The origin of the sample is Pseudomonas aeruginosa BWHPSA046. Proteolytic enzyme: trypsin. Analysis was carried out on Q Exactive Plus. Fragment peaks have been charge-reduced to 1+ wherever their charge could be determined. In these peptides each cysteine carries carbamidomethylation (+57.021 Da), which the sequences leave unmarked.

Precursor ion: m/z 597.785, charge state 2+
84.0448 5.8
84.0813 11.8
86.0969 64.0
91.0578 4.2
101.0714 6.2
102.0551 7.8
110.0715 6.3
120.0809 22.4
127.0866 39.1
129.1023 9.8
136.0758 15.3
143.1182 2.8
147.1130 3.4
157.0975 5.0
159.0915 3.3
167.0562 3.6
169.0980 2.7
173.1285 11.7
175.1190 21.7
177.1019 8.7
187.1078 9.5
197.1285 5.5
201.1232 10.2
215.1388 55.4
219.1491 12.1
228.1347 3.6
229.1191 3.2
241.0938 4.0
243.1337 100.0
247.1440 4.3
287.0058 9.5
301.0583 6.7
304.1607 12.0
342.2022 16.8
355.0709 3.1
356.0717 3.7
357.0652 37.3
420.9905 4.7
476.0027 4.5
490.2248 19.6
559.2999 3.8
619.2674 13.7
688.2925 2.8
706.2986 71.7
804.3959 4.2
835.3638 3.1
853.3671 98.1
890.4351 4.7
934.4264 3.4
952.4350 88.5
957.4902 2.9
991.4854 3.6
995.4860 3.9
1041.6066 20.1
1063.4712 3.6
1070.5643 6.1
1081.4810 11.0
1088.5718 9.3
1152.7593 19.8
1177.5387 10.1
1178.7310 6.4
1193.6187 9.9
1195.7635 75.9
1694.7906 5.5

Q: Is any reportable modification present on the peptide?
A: The answer is no.

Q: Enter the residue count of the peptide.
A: Residues: 10.

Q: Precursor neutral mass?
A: In daltons, 1193.555, from (m/z − 1.00728) × 2.

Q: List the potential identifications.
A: LEVFSEGEER - 99%

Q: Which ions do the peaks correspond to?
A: 175.1190 -> y1, 304.1607 -> y2, 490.2248 -> y4, 619.2674 -> y5, 706.2986 -> y6, 853.3671 -> y7, 952.4350 -> y8, 1081.4810 -> y9, 243.1337 -> b2, 342.2022 -> b3, 688.2925 -> y6-H2O, 835.3638 -> y7-H2O, 934.4264 -> y8-H2O, 1063.4712 -> y9-H2O, 215.1388 -> a2, 201.1232 -> EV-CO internal, 219.1491 -> VF-CO internal, 229.1191 -> EV internal, 247.1440 -> VF internal, 84.0448 -> immonium E-H2O, 86.0969 -> immonium L/I, 102.0551 -> immonium E, 120.0809 -> immonium F

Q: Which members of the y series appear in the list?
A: y1, y2, y4, y5, y6, y7, y8 and y9.

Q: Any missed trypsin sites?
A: None.